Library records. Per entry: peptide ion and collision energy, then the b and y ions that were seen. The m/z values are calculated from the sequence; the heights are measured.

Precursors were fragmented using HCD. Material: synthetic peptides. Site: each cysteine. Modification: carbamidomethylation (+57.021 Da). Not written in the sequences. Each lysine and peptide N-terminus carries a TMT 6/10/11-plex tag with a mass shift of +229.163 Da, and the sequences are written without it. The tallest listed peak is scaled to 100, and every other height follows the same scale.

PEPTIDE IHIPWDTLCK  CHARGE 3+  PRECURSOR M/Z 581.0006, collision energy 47
240.660/4 [b(2)(2+)] | 297.202/2 [b(3)(2+)] | 343.254/62 [b(1)] | 345.729/1 [b(4)(2+)]
376.276/21 [y(1)] | 480.313/100 [b(2)] | 496.282/1 [b(6)(2+)] | 536.306/36 [y(2)]
593.397/21 [b(3)] | 649.390/8 [y(3)] | 750.438/7 [y(4)] | 865.465/6 [y(5)]
1051.544/1 [y(6)]

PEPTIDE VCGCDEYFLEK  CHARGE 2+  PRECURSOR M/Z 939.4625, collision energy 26
329.239/80 [b(1)] | 376.276/100 [y(1)] | 489.269/31 [b(2)] | 505.318/46 [y(2)]
546.291/10 [b(3)] | 618.402/36 [y(3)] | 706.321/7 [b(4)] | 765.471/42 [y(4)]
821.348/84 [b(5)] | 928.534/46 [y(5)] | 950.391/39 [b(6)] | 1057.577/68 [y(6)]
1113.454/38 [b(7)] | 1172.604/11 [y(7)] | 1260.523/29 [b(8)] | 1332.634/13 [y(8)]
1373.607/30 [b(9)] | 1389.656/30 [y(9)] | 1502.649/51 [b(10)] | 1549.686/62 [y(10)]

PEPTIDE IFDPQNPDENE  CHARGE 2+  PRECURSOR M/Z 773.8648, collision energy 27
148.060/2 [y(1)] | 262.103/16 [y(2)] | 343.254/5 [b(1)] | 391.146/2 [y(3)]
490.323/7 [b(2)] | 506.173/1 [y(4)] | 603.226/48 [y(5)] | 605.350/55 [b(3)]
702.402/2 [b(4)] | 717.269/8 [y(6)] | 830.461/39 [b(5)] | 942.380/3 [y(8)]
944.504/100 [b(6)] | 1156.584/7 [b(8)] | 1285.626/13 [b(9)]

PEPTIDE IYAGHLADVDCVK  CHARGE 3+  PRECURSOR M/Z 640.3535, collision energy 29
376.276/50 [y(1)] | 386.221/85 [b(5)(2+)] | 442.763/41 [b(6)(2+)] | 475.344/15 [y(2)]
478.282/29 [b(7)(2+)] | 535.795/100 [b(8)(2+)] | 585.329/22 [b(9)(2+)] | 642.843/40 [b(10)(2+)]
643.342/14 [y(9)(2+)] | 722.858/18 [b(11)(2+)] | 750.402/64 [y(4)] | 771.435/16 [b(5)]
849.470/18 [y(5)] | 964.497/23 [y(6)] | 1035.534/31 [y(7)] | 1148.618/7 [y(8)]